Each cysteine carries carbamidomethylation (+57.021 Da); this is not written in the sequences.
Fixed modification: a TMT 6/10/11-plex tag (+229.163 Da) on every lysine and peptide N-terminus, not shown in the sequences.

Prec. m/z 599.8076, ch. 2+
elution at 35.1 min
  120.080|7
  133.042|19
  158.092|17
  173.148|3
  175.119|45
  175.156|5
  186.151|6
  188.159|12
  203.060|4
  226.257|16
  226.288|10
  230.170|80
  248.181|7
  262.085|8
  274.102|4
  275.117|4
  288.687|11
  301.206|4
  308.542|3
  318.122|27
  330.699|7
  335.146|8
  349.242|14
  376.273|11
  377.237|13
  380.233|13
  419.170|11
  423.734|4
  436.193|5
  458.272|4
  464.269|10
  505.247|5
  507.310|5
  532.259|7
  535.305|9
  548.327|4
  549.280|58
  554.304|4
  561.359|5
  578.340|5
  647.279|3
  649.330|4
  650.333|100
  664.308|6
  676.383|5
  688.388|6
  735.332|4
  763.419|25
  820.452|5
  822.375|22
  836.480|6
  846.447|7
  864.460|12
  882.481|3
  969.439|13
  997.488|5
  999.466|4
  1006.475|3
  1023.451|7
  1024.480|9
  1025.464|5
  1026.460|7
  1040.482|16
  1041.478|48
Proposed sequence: FSADLTCR
Conf.: 99%
Calculated mass: 1197.6015 Da
Matched intensity: 66%
Cleavages seen: 7 of 7
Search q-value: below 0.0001
Source protein: Transcription elongation factor SPT6 (SUPT6H, Q7KZ85)
Residues: 1275-1282
Protein's organism: Homo sapiens
Neutral mass: 1197.601 Da
Order not shown by the fragments: none
Labelled peaks: immonium F 120.080, immonium C(cam) 133.042, y1-NH3 158.092, y1 175.119, intact tag 230.170, internal TC 262.085, internal SAD 274.102, y2-NH3 318.122, y2 335.146, a1 349.242, b1 377.237, y3-NH3 419.170, y3 436.193, b2 464.269, a3 507.310, y4-NH3 532.259, b3 535.305, y4 549.280, y5-NH3 647.279, b4 650.333, y5 664.308, y6 735.332, b5 763.419, y7 822.375, b6-H2O 846.447, b6 864.460, b7-H2O 1006.475, b7 1024.480

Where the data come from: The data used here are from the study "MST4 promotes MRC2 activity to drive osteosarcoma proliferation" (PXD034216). Source organism: Homo sapiens. Cell pellets lysed in SDT buffer, FASP trypsin digestion, TMT 6-plex labelling, high-pH reverse-phase fractionation, nanoLC C18 separation, Orbitrap data-dependent top10 HCD acquisition in positive mode. The peptides result from digestion with trypsin. Run on Orbitrap Fusion, fragmented with HCD.